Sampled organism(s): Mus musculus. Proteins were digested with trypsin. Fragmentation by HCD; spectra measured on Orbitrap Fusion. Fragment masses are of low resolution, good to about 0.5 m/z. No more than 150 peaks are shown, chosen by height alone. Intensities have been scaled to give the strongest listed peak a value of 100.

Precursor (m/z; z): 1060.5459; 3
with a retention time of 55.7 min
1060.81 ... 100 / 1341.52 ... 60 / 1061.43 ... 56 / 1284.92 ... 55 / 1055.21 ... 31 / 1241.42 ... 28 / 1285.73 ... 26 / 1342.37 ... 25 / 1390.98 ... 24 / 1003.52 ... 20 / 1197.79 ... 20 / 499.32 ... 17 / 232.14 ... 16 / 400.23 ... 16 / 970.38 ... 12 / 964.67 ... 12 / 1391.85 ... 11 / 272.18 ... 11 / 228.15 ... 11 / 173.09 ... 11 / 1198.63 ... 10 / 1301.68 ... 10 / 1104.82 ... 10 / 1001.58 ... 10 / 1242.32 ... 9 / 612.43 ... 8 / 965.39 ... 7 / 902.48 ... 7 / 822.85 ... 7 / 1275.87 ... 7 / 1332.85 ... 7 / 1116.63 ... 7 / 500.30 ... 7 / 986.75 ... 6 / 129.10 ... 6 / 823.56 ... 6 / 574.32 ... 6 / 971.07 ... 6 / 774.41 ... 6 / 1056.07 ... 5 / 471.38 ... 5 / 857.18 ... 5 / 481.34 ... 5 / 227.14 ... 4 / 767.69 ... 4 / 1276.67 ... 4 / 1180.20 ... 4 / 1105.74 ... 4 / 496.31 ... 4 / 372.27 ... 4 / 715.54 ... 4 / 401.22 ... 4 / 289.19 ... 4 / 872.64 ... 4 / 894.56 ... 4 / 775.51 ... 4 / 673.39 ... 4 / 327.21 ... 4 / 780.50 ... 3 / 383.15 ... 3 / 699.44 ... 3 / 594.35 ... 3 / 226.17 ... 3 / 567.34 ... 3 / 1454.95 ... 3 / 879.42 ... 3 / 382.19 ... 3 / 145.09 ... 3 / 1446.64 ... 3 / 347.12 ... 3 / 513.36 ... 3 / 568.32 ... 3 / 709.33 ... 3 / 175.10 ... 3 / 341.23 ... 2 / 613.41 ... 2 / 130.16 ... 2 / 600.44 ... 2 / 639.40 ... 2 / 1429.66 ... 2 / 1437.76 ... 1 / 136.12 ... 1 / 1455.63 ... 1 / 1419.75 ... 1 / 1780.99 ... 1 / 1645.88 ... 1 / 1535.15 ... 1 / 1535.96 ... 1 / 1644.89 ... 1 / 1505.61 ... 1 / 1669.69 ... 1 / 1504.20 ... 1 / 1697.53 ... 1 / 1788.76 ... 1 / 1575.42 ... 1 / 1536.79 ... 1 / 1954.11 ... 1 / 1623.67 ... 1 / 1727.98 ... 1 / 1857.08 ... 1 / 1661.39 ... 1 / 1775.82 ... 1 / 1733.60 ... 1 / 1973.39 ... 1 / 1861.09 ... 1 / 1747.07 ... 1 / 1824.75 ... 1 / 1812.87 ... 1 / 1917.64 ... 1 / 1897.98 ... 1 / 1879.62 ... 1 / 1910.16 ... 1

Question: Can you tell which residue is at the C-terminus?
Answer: The residue is arginine (R).

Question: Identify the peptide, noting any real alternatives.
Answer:
* TAVQVLSSGEVHDIVSQKGQDVQTVNIDGR - 99%

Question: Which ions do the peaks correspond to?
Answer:
- a2+, 145.09
- b2+, 173.09
- y1+, 175.10
- y2+, 232.14
- b3+, 272.18
- y3+, 347.12
- a4+, 372.27
- b4-H2O+, 382.19
- b4-NH3+, 383.15
- b4+, 400.23
- b4+ 13C, 401.22
- a5+, 471.38
- b5-H2O+, 481.34
- b5+, 499.32
- b5+ 13C, 500.30
- y5+, 574.32
- b6-H2O+, 594.35
- b6+, 612.43
- b6+ 13C, 613.41
- y6+, 673.39
- b7+, 699.44
- y13++, 715.54
- y7+, 774.41
- y7+ 13C, 775.51
- y15++, 822.85
- y24+++, 857.18
- y16++, 872.64
- y25+++, 894.56
- y8+, 902.48
- y27+++, 970.38
- y18++, 986.75
- y9+, 1001.58
- y28+++, 1003.52
- y19++, 1055.21
- y20++, 1104.82
- y10+, 1116.63
- y22++, 1197.79
- y23++, 1241.42
- y24-H2O++, 1275.87
- y24++, 1284.92
- y12+, 1301.68
- y25++, 1341.52
- y26++, 1390.98
- y13+, 1429.66
- y27++, 1454.95
- y15+, 1644.89
- y17+, 1857.08

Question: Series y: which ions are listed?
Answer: y1, y2, y3, y5, y6, y7, y8, y9, y10, y12, y13, y15, y16, y17, y18, y19, y20, y22, y23, y24, y25, y26, y27 and y28.

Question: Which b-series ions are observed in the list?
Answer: b2, b3, b4, b5, b6 and b7.

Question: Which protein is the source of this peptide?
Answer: Sickle tail protein (Skt, A2AQ25), residues 1395 to 1424; the same sequence is also encoded elsewhere (other genes: 1).